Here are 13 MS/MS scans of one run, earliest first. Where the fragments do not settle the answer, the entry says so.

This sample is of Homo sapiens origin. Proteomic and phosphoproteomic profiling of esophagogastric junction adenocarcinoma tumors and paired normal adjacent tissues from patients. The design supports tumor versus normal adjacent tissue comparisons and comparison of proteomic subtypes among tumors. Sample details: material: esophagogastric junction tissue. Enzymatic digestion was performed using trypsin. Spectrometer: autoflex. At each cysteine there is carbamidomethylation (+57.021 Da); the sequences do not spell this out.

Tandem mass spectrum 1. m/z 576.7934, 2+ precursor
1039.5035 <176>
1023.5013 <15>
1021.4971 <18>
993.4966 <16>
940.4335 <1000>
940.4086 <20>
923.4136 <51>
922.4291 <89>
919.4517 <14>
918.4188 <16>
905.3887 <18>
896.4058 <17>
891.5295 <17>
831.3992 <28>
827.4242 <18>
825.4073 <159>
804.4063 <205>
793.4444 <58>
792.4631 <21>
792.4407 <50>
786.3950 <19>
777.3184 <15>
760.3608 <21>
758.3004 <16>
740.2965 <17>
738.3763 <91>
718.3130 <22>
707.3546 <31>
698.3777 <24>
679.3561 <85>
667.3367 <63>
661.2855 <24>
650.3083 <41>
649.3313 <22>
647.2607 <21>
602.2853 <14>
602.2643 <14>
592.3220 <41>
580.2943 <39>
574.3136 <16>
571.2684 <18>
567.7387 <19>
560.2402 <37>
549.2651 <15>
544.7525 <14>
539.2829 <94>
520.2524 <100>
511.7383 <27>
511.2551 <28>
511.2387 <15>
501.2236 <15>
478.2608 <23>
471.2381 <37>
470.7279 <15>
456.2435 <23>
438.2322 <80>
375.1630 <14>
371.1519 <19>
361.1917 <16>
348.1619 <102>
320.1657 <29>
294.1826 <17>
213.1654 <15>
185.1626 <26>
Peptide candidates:
1) IVN[Deamidated]SAQTGSFK: 99%
Share of listed intensity explained: 61%; Bonds covered: 8 of 10
Peak annotations: {"a2": 185.1626, "y2": 294.1826, "y4": 438.2322, "y9++": 470.7279, "y10-H2O++": 511.2551, "y10-NH3++": 511.7383, "y10++": 520.2524, "y5": 539.2829, "y6-H2O": 649.3313, "y6-NH3": 650.3083, "y6": 667.3367, "y7": 738.3763, "y8": 825.4073, "y9-H2O": 922.4291, "y9-NH3": 923.4136, "y9": 940.4335, "y10-H2O": 1021.4971, "y10": 1039.5035}

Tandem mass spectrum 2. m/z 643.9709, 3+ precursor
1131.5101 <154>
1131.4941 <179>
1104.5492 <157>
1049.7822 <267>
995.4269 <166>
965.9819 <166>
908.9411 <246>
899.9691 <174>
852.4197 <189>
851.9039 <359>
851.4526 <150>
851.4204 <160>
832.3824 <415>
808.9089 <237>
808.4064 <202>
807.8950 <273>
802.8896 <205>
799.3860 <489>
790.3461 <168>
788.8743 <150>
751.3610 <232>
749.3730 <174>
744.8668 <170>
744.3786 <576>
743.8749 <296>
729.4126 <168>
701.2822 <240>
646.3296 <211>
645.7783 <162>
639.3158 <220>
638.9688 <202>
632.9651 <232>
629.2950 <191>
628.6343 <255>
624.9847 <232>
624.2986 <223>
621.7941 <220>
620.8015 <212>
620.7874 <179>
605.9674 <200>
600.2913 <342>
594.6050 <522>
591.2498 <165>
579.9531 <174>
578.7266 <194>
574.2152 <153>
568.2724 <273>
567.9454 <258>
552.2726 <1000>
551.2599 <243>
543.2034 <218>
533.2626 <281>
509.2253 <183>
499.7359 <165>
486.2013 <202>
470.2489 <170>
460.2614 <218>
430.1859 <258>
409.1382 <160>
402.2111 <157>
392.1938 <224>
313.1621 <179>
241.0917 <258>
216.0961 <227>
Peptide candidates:
1) GGNSQFVHPSHHPEIMR: 70%
Peak annotations: {"y3-NH3": 402.2111, "y9++": 552.2726, "y14+++": 567.9454, "b6-NH3": 574.2152, "b6": 591.2498, "y10++": 620.8015, "y12++": 743.8749, "y13-NH3++": 799.3860, "y13++": 807.8950, "y14++": 851.4204, "b11-NH3": 1131.4941}

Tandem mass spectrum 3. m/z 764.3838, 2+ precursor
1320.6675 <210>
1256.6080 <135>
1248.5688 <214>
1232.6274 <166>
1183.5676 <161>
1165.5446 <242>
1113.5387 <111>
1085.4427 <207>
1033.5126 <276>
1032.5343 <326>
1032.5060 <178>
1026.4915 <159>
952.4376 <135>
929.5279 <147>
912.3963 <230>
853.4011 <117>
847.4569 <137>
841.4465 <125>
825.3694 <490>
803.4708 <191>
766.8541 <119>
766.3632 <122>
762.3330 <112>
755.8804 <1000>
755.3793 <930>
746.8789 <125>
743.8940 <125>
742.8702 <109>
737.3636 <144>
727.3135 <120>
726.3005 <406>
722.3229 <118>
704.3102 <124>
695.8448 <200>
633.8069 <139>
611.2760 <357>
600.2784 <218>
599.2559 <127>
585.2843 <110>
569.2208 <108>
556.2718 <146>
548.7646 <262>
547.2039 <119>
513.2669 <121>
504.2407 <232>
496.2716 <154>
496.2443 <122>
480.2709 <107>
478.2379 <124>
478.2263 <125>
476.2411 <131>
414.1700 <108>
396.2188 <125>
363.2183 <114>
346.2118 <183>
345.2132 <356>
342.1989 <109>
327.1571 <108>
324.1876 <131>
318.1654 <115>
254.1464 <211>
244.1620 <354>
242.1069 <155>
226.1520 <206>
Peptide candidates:
1) HASSLDDVSLASTPK: 99%
Share of listed intensity explained: 50%; Bonds covered: 10 of 14; Termini: one end was not made by the enzyme
Peak annotations: {"y2-H2O": 226.1520, "y2": 244.1620, "y3": 345.2132, "b5-H2O": 478.2379, "b5": 496.2443, "b10-H2O++": 504.2407, "b11++": 548.7646, "b6": 611.2760, "b13-H2O++": 633.8069, "y14++": 695.8448, "b7": 726.3005, "prec-H2O++": 755.3793, "prec-NH3++": 755.8804, "b8": 825.3694, "b9": 912.3963, "y10": 1032.5343, "b12-H2O": 1165.5446, "b12": 1183.5676, "y12": 1232.6274}

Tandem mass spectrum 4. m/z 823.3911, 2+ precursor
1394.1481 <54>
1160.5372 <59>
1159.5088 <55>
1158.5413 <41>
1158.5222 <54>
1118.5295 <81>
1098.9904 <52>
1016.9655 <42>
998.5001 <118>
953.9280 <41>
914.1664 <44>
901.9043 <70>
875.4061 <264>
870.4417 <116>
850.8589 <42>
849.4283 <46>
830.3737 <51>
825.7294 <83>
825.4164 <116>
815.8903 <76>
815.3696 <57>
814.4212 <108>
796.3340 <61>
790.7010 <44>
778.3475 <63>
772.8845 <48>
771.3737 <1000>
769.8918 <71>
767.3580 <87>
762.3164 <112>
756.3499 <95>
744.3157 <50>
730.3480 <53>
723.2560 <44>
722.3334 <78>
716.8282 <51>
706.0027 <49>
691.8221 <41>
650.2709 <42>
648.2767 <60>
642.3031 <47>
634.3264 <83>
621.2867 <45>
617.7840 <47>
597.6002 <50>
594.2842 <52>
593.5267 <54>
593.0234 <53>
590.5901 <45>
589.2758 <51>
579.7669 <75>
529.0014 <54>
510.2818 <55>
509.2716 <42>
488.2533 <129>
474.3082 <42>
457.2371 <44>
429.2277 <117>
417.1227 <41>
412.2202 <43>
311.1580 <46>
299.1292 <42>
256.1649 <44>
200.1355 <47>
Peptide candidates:
1) ITCLCQVPQN[Deamidated]AANR: 25%
2) ITCLCQVPQNAAN[Deamidated]R: 20%
3) ITCLCQVPQ[Deamidated]NAANR: 10%
The peaks do not settle the modification site.
Peak annotations, assuming the first: {"b4": 488.2533, "y10++": 579.7669, "b5": 648.2767, "y7": 771.3737, "y8": 870.4417, "b7": 875.4061, "y9": 998.5001, "y10": 1158.5413}

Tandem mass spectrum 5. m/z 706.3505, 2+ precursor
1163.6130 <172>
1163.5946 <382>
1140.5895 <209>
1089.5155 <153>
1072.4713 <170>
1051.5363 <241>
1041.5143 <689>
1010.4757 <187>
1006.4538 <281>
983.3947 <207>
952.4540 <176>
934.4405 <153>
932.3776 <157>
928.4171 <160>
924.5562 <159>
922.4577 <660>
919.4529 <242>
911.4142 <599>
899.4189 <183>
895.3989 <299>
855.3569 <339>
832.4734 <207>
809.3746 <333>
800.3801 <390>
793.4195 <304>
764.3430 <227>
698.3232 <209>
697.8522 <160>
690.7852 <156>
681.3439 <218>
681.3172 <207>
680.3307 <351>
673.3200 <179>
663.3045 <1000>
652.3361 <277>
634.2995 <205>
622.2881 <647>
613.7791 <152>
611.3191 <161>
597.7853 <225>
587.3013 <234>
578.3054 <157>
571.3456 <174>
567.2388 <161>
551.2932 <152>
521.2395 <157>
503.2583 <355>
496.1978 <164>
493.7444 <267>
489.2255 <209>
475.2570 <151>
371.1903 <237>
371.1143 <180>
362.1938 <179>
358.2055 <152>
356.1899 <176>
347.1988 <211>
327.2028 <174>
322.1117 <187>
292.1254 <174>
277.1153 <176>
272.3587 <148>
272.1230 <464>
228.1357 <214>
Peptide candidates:
1) GDVVLQSDHVIET: 55%
Peak annotations: {"b3": 272.1230, "y3": 362.1938, "b4": 371.1903, "y11-H2O++": 611.3191, "b7-H2O": 681.3439, "prec-NH3++": 697.8522, "y7": 800.3801, "y8-NH3": 911.4142, "b9-NH3": 934.4405, "y9": 1041.5143, "y10": 1140.5895, "b11": 1163.6130}

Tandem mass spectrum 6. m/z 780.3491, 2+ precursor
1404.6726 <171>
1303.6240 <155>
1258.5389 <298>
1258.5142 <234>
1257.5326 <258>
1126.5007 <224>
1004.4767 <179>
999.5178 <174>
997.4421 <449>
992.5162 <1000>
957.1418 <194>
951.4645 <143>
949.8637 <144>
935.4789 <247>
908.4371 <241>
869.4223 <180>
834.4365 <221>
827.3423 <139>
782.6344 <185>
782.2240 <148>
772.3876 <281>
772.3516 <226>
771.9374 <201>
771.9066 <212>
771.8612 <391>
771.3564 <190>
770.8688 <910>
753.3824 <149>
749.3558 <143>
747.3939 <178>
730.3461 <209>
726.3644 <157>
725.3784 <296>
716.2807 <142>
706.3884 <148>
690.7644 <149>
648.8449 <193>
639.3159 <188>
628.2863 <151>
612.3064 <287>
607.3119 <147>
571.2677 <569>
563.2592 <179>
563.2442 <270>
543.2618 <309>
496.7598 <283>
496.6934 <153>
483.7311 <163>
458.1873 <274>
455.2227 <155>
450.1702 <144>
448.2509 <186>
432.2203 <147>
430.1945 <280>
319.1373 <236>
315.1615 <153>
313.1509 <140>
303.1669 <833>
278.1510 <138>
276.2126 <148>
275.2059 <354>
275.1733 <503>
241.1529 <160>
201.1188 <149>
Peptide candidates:
1) [Delta:H(2)C(2)]-YLMEEDEDAYKK: 35%
Peak annotations: {"a2": 275.1733, "y2": 275.2059, "b2": 303.1669, "b4": 563.2592, "y5-NH3": 607.3119, "y6": 753.3824, "prec-H2O++": 771.3564, "y8": 997.4421, "y9": 1126.5007, "y10": 1257.5326, "y10 13C": 1258.5389}

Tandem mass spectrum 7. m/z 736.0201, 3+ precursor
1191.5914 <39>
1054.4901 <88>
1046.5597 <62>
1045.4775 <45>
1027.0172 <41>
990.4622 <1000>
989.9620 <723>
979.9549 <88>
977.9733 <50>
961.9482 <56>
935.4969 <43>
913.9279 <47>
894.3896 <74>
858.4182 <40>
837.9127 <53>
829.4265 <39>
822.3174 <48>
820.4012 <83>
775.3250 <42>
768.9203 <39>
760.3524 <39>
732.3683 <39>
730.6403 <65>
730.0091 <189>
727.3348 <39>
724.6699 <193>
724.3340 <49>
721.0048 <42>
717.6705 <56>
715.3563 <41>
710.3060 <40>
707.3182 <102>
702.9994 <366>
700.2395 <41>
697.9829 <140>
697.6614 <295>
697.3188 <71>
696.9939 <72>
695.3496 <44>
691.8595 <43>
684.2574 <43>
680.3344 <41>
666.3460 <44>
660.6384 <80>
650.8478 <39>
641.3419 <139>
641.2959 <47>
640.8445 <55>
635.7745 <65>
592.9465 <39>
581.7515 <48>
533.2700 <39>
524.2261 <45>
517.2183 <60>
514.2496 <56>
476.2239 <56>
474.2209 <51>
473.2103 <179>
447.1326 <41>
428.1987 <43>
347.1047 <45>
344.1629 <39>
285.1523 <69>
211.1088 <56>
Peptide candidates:
1) VQGSCEGAHPHLLLSFPYGH: 85%
Share of listed intensity explained: 50%; Bonds covered: 9 of 19; Termini: one end was not made by the enzyme
Peak annotations: {"b2-NH3": 211.1088, "b3": 285.1523, "y4": 473.2103, "y11++": 640.8445, "y19+++": 702.9994, "y6": 707.3182, "prec-H2O+++": 730.0091, "y7": 820.4012, "y15++": 837.9127, "b16-H2O++": 858.4182, "y18++": 989.9620, "y18++ 13C": 990.4622, "y19-NH3++": 1045.4775, "y9": 1046.5597}

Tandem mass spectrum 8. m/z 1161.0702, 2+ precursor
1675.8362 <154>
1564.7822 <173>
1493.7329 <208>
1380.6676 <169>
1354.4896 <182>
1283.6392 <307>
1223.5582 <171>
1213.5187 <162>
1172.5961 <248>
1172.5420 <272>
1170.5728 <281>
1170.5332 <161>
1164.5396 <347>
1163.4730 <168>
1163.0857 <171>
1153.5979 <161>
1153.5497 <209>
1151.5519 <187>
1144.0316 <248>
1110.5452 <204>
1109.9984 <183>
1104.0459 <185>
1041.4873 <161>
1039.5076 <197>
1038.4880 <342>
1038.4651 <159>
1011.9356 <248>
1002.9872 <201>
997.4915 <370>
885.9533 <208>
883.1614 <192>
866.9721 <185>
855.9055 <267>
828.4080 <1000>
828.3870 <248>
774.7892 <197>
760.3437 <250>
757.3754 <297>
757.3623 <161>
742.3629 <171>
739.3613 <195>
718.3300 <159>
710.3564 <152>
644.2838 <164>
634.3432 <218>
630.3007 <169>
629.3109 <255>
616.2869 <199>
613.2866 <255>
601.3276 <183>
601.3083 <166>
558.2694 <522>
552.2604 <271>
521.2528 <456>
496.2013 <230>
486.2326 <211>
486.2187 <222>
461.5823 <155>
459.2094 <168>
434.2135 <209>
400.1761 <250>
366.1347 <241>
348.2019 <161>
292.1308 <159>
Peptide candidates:
1) SEIEVAQANDIISSTEISSAEK: 90%
Share of listed intensity explained: 31%; Bonds covered: 9 of 21; Termini: one end was not made by the enzyme
Peak annotations: {"b4": 459.2094, "y5": 521.2528, "b5": 558.2694, "b6": 629.3109, "y6": 634.3432, "b7-H2O": 739.3613, "b7": 757.3754, "b8": 828.4080, "y10": 1038.4880, "b11-NH3": 1153.5497, "b11": 1170.5728, "b12": 1283.6392, "y14": 1493.7329, "y15": 1564.7822}

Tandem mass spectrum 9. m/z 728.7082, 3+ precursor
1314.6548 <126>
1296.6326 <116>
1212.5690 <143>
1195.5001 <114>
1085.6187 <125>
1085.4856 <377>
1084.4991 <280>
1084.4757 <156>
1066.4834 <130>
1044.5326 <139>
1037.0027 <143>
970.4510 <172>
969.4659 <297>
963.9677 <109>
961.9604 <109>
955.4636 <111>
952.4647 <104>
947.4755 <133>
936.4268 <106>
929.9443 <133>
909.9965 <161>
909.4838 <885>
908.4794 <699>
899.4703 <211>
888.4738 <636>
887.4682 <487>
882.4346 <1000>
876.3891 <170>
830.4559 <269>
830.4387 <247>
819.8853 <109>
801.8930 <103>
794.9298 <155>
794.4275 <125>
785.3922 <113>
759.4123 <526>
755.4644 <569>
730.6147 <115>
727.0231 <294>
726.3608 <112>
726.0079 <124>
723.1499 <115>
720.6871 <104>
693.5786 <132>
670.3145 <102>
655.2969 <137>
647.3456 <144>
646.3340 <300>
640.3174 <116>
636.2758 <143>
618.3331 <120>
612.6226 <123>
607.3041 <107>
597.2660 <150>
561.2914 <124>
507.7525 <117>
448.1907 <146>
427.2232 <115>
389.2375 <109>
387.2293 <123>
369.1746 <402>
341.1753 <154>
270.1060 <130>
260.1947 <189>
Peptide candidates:
1) PDGVPMPDKYSLEPVAVELK: 85%
Share of listed intensity explained: 20%; Bonds covered: 6 of 19
Peak annotations: {"y2": 260.1947, "b3": 270.1060, "b4": 369.1746, "y3": 389.2375, "b6": 597.2660, "y7": 755.4644, "y14++": 794.4275, "y14++ 13C": 794.9298, "y16-H2O++": 899.4703, "y16++": 908.4794}

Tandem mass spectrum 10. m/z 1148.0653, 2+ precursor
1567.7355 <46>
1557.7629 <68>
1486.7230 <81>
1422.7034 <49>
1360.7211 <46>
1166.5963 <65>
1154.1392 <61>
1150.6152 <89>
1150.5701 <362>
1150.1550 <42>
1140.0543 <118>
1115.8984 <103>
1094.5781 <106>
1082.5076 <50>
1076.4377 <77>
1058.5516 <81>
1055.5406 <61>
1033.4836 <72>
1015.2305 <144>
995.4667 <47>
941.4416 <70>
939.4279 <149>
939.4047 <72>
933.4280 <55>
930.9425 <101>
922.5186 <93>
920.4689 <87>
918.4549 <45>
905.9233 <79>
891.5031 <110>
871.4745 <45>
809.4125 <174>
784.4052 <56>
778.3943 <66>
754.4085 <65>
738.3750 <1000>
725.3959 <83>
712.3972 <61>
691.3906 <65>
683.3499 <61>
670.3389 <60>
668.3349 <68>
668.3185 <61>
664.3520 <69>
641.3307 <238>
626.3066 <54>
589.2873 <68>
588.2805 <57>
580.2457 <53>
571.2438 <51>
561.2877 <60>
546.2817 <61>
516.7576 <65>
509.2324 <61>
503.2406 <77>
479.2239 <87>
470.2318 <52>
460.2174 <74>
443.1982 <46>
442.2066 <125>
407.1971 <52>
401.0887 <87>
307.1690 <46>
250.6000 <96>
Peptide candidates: no reliable match

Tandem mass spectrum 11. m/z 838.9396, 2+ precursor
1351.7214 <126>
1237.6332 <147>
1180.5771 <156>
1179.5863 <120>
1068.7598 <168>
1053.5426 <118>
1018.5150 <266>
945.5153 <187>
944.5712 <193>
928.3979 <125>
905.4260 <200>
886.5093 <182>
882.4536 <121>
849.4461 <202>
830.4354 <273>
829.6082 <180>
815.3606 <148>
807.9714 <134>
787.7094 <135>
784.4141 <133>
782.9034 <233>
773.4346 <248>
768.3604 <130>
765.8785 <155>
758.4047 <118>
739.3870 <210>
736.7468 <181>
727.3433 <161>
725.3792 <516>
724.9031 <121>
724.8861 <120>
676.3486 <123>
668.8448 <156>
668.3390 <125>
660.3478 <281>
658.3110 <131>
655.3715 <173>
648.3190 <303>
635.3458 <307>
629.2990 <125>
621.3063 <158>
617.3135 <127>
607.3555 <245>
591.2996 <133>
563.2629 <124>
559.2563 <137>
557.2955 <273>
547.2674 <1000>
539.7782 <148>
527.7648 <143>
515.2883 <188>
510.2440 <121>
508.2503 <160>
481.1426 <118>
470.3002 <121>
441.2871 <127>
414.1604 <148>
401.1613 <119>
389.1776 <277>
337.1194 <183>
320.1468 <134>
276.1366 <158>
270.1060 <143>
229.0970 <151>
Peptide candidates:
1) IDLGVHVDGFIANVAH: 80%
Peak annotations: {"a6": 607.3555, "b6": 635.3458, "y13++": 668.3390, "y13++ 13C": 668.8448, "b13++": 676.3486, "y14++": 724.8861, "prec-NH3++": 830.4354, "b8": 849.4461, "b10": 1053.5426, "y11": 1179.5863, "b12": 1237.6332, "b13": 1351.7214}

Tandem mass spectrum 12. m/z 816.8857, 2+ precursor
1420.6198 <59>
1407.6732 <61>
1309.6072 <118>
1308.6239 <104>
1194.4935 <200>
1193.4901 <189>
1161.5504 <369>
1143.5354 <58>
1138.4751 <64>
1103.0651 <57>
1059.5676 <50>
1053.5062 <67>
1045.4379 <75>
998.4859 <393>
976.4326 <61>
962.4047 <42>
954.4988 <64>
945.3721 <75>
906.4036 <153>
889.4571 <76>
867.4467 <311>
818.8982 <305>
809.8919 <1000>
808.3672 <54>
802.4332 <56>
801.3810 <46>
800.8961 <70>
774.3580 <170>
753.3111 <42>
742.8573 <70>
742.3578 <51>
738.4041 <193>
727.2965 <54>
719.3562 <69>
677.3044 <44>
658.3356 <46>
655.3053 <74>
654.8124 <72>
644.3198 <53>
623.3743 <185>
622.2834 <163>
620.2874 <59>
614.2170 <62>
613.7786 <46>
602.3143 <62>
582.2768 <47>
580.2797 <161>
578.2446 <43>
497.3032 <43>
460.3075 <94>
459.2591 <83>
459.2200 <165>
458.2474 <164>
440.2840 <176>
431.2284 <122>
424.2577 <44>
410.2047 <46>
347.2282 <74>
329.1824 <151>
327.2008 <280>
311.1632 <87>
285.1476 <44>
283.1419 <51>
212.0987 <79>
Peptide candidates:
1) LVNLGCAMGHPSFVM: 99%
Share of listed intensity explained: 21%; Bonds covered: 8 of 14; Termini: one end was not made by the enzyme
Peak annotations: {"b3": 327.2008, "b4": 440.2840, "b5": 497.3032, "y5": 580.2797, "b14++": 742.3578, "b14++ 13C": 742.8573, "y7": 774.3580, "prec-NH3++": 808.3672, "y9": 976.4326, "b10": 1053.5062, "y11": 1193.4901, "y11 13C": 1194.4935, "y13": 1420.6198}

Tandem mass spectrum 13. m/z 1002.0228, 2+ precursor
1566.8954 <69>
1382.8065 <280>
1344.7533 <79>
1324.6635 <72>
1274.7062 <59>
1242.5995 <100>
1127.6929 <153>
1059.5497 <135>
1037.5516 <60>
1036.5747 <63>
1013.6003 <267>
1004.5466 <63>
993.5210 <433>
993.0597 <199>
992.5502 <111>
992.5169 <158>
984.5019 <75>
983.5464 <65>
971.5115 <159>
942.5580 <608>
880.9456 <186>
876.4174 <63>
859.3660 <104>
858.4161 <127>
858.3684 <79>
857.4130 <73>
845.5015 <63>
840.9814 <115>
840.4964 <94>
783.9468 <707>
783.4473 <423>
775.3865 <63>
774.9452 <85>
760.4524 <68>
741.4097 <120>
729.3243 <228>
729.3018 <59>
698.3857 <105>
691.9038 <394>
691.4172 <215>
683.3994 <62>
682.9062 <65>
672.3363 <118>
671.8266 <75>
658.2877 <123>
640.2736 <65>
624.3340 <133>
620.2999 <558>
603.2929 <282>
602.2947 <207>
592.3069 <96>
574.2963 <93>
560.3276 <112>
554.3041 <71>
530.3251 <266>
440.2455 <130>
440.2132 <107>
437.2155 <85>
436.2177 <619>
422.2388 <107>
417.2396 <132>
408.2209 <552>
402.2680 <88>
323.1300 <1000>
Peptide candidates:
1) ELYDHAEATIVVMLVGNK as its M+1 isotope: 45%
Peak annotations: {"y4": 417.2396, "y5": 530.3251, "b5-H2O": 640.2736, "b5": 658.2877, "b6": 729.3243, "y14++": 741.4097, "y7": 760.4524, "b7": 858.3684, "b7 13C": 859.3660, "prec-H2O++": 992.5169, "b11": 1242.5995, "y13": 1344.7533}